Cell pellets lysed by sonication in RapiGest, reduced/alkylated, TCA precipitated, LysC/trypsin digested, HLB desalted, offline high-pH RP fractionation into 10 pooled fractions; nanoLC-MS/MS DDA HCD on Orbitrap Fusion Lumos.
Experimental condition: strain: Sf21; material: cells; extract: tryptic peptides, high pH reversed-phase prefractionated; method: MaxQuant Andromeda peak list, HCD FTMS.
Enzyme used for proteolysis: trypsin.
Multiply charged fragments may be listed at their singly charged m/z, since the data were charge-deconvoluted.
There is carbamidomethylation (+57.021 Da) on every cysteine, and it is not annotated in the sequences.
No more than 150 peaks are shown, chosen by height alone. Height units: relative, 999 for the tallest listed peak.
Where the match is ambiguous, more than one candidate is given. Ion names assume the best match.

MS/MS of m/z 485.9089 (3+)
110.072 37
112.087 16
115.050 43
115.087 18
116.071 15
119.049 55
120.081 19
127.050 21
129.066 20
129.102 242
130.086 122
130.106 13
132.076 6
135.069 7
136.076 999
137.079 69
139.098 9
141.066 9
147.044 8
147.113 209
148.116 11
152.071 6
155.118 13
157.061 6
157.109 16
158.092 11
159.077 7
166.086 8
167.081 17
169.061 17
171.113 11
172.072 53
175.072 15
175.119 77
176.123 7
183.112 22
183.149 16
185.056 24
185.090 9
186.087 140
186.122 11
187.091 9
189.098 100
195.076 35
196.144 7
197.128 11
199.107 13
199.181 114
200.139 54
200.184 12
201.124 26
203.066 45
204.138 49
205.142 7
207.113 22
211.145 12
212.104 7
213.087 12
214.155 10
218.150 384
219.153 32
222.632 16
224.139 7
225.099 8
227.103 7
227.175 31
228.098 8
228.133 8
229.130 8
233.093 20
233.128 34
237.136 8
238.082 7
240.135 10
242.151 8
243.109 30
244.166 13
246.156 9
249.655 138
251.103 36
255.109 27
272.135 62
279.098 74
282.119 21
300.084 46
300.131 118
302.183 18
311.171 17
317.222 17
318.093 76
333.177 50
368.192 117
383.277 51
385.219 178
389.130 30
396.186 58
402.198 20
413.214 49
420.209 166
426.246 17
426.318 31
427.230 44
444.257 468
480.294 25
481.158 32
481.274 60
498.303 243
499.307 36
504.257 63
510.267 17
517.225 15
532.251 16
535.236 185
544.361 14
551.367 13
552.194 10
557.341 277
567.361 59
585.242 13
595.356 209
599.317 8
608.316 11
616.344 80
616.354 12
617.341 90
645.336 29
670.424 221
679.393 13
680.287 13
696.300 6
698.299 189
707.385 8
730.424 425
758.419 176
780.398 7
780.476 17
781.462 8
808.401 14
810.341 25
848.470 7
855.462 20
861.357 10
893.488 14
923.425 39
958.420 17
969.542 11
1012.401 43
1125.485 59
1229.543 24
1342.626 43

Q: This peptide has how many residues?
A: 12 amino acid residues.

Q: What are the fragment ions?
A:
y1+ +K 147.113
y2+ +A 218.150
y3+ +D 333.177
y4+ +S 420.209
y5+ +D 535.236
y6+ +Y 698.299
y7+ +Y 861.357
y8+ +P 958.420
y10+ +RD 1229.543
y11+ +I 1342.626
b2+ +II 227.175
b3+ +R 383.277
b4+ +D 498.303
b4++ 249.655
b5+ +P 595.356
b6+ +Y 758.419
y1-H2O+ 129.102
y1-NH3+ 130.086
y2-H2O+ 200.139
y2-NH3+ 201.124
y4-H2O+ 402.198
y5-H2O+ 517.225
y6-H2O+ 680.287
b4-H2O+ 480.294
b4-NH3+ 481.274
a2+ 199.181
a5+ 567.361
a6+ 730.424
int DS-CO 175.072
int DS-H2O 185.056
int DP-CO 185.090
int DS 203.066
int DP 213.087
int YD-CO 251.103
int RD 272.135
int YD 279.098
int DSD-H2O 300.084
int DSD 318.093
int IRD 385.219
int DSDA 389.130
int YDSD 481.158
int RDPY 532.251
imm R-NH3 112.087
imm Y 136.076
y1-H2O+ M+1 130.106
imm Y M+1 137.079
y1+ M+1 148.116
a2+ M+1 200.184
y2+ M+1 219.153
b4+ M+1 499.307

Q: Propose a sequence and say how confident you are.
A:
- IIRDPYYDSDAK (0.99)